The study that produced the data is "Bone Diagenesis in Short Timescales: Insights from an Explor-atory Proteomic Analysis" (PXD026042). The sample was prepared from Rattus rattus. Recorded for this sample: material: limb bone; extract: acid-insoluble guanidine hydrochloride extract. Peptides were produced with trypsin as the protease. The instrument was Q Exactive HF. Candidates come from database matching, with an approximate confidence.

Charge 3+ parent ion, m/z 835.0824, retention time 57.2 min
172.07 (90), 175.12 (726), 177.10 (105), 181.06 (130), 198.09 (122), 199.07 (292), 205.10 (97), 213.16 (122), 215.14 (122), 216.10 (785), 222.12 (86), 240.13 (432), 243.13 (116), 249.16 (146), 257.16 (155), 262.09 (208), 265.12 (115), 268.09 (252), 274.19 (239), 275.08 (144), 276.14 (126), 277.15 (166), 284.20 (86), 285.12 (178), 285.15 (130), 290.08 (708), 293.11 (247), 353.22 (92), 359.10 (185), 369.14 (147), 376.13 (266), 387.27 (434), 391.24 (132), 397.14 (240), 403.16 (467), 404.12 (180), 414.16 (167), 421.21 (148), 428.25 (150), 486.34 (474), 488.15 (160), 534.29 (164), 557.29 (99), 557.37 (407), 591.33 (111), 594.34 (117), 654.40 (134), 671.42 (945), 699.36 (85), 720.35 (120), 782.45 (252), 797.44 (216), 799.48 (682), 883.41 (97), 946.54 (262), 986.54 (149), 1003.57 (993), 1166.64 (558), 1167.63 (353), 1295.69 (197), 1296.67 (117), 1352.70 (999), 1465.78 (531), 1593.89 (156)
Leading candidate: TNC(cam)ELYEKLGEYGFQNAVLVR - 99%
Error: +1.6 ppm; Matched intensity: 81%; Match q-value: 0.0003; Protein: Albumin (Alb, P02770); Location: 414-434; Neutral mass: 2502.225 Da
Fragment matches: 175.12 is y1; 274.19 is y2; 387.27 is y3; 486.34 is y4; 557.37 is y5; 671.42 is y6; 799.48 is y7; 946.54 is y8; 1003.57 is y9; 1166.64 is y10; 1352.70 is y12; 1465.78 is y13; 1593.89 is y14; 797.44 is y14^2; 216.10 is b2; 376.13 is b3; 257.16 is y2-17; 654.40 is y6-17; 782.45 is y7-17; 986.54 is y9-17; 198.09 is b2-18; 199.07 is b2-17; 359.10 is b3-17; 488.15 is b4-17; 177.10 is internal-GF-28; 205.10 is internal-GF; 213.16 is internal-VL; 215.14 is internal-EL-28; 243.13 is internal-EL; 249.16 is internal-LY-28; 262.09 is internal-C(cam)E-28; 265.12 is internal-YE-28; 275.08 is internal-NC(cam); 276.14 is internal-FQ; 277.15 is internal-LY; 284.20 is internal-AVL; 285.15 is internal-NAV; 290.08 is internal-C(cam)E; 293.11 is internal-YE; 403.16 is internal-C(cam)EL; 404.12 is internal-NC(cam)E; 421.21 is internal-YEK; 428.25 is internal-EKLG; 534.29 is internal-LYEK